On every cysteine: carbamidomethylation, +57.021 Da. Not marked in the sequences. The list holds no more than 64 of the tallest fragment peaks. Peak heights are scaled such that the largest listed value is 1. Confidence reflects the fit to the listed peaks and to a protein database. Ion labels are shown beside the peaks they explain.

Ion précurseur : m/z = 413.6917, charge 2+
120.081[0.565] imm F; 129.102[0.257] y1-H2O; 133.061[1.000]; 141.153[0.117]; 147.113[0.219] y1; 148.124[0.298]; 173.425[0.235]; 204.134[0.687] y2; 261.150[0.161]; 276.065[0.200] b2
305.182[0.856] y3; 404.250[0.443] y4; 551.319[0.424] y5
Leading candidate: DCFVTGK
Match confidence: secure
Other candidates: none
Precursor mass error: -0.3 ppm | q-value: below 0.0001 | Protein: Ribosome biogenesis protein BMS1 homolog (BMS1, Q14692)

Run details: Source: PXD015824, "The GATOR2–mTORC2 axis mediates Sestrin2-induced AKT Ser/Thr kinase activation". The specimen is from Homo sapiens. Conditions of this sample: strain: HepG2; material: cell lysate; extract: anti-Flag pull-down; time: 24 h after adenovirus. Enzymatic digestion was performed using trypsin. The spectra come from Orbitrap Fusion, and fragmentation was by HCD.